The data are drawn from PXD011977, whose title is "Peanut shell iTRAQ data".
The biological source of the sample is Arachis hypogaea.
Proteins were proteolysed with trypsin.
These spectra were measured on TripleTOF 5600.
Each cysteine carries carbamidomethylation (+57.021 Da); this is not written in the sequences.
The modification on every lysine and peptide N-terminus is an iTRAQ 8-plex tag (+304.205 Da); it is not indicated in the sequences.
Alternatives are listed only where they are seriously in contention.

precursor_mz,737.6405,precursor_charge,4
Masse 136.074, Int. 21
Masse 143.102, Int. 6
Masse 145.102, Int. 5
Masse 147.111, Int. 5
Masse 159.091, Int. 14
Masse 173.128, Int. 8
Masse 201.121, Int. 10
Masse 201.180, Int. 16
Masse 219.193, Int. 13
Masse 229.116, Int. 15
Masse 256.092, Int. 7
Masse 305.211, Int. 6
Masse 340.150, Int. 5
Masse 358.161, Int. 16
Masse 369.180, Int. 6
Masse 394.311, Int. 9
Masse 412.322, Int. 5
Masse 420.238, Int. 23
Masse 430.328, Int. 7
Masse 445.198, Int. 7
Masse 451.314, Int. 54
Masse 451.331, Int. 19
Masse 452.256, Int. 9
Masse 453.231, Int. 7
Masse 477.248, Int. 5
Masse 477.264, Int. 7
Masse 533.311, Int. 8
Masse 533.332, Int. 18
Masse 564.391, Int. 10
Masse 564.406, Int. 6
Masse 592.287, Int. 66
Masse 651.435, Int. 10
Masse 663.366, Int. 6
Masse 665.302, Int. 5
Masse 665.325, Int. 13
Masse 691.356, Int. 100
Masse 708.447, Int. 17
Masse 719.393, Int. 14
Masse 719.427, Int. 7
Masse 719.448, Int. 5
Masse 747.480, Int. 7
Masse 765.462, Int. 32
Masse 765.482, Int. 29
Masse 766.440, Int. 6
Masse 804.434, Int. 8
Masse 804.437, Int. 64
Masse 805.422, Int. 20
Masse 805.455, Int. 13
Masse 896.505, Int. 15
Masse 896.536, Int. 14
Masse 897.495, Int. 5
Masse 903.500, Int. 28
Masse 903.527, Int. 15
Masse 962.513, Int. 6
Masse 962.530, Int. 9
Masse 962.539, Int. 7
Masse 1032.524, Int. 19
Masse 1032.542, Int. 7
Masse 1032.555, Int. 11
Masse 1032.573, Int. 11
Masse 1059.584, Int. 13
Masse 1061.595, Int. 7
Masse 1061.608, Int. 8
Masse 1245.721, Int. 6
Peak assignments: 691.356 -> b4 | 592.287 -> b3 | 804.437 -> b5 | 451.314 -> y1 | 765.482 -> y5 | 903.500 -> b6 | 136.074 -> Y immonium | 708.447 -> y4 | 358.161 -> int(ELD) | 896.505 -> y6 | 229.116 -> int(VE) | 1059.584 -> y7 | 1032.555 -> b7 | 651.435 -> y3 | 747.480 -> y5-H2O | 477.264 -> b2 | 663.366 -> a4 | 305.211 -> intact tag | 564.406 -> y2 | 340.150 -> int(ELD-H2O)
Assignment: GDDVIVELDASLEDLYMGGSLK (prob. 0.99)
Modified residues: only the fixed ones
Elemental formula: C115[13C]14H211N29[15N]2O44S
Mass error: -1.0 ppm
Intensity explained: 52%
Bonds covered: 13 of 21
Species: Arachis hypogaea
Another precursor seems to contribute: IGLMNEVLAAMDTVK, 3+, precursor 738.42. Ions: 897.495 -> y5 | 962.530 -> b6 | 1061.595 -> b7 | 1245.721 -> b9